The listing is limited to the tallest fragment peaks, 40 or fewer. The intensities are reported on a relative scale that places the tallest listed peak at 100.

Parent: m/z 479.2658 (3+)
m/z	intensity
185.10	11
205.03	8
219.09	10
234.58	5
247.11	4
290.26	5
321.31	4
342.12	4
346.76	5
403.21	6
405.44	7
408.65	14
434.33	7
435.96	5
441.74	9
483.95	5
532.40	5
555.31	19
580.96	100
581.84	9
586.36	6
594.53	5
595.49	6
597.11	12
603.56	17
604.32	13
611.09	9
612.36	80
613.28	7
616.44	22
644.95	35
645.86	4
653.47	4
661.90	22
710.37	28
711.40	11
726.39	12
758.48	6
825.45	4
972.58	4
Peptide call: ELLKQYEKQEK
Est. probability: 99%
Other contenders: none in contention
Molecular formula: C64H106N16O21; Calculated mass: 1434.7718 Da; Bond coverage: 4 of 10; Source protein: ATP-binding cassette sub-family F member 1 (ABCF1, Q8NE71); Location: 546-556; Residues whose order the peaks leave open: E1-L2, L3-Q5, Y6-E7, K8-Q9, E10-K11
Assignments:
185.10	11	?
205.03	8	?
219.09	10	?
234.58	5	?
247.11	4	?
290.26	5	?
321.31	4	?
342.12	4	?
346.76	5	?
403.21	6	?
405.44	7	?
408.65	14	?
434.33	7	?
435.96	5	?
441.74	9	?
483.95	5	?
532.40	5	y4
555.31	19	?
580.96	100	b9^2
581.84	9	?
586.36	6	?
594.53	5	?
595.49	6	?
597.11	12	y9^2
603.56	17	?
604.32	13	?
611.09	9	?
612.36	80	b5
613.28	7	b5 isotope
616.44	22	?
644.95	35	y10-18^2 or b10^2
645.86	4	?
653.47	4	?
661.90	22	?
710.37	28	?
711.40	11	?
726.39	12	?
758.48	6	b6-17
825.45	4	?
972.58	4	?

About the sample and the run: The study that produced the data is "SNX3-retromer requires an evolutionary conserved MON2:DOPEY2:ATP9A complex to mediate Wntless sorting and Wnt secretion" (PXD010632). Species sampled: Homo sapiens. The study identifies interaction partners of the retromer-associated sorting nexin SNX3 in human cells to understand how SNX3-retromer sorts the Wnt chaperone Wntless. GFP, GFP-SNX3 and GFP-SNX12 expressing RPE-1 cells were SILAC-labelled, immunoisolated with GFP traps, pooled and analysed together in one multiplexed LC-MS/MS dataset. Experimental condition: strain: RPE-1; material: cell lysate; extract: GFP nanotrap immunoprecipitation; silac channels: GFP (light), GFP-SNX3 (medium), GFP-SNX12 (heavy). Enzyme used for proteolysis: trypsin. Spectra from LTQ Orbitrap Velos, fragmentation method CID. MS2 resolution: low (0.5 m/z tolerance).